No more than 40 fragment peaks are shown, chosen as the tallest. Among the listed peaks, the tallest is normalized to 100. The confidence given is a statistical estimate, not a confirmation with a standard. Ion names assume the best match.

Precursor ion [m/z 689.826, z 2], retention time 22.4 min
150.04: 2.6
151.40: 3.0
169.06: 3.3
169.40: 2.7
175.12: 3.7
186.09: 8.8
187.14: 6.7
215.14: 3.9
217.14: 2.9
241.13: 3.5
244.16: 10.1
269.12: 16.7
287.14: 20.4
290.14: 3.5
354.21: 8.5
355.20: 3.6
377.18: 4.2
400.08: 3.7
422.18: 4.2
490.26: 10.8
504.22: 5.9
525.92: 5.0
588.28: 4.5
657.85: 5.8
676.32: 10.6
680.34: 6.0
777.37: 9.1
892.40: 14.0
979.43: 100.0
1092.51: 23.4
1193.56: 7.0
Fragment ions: b2-NH3 (169.06); y1 (175.12); b2 (186.09); TI-CO internal (187.14); TI internal (215.14); b3-H2O (269.12); b3 (287.14); y2 (290.14); y3 (377.18); y4 (490.26); y11-H2O^2+ (588.28); y6 (676.32); y7 (777.37); y8 (892.40); y9 (979.43); y10 (1092.51); y11 (1193.56)
Peptide call: ANTISDTADISDR
How sure: confident
Modifications: none
Bonds covered: 10 of 12
Residues whose order the peaks leave open: A1-N2, A8-D9

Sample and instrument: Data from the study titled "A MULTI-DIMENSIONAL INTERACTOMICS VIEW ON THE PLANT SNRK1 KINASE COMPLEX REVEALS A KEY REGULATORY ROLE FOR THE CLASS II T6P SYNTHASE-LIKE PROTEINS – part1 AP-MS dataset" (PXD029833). The sample was obtained from Arabidopsis thaliana. Digestion enzyme: trypsin.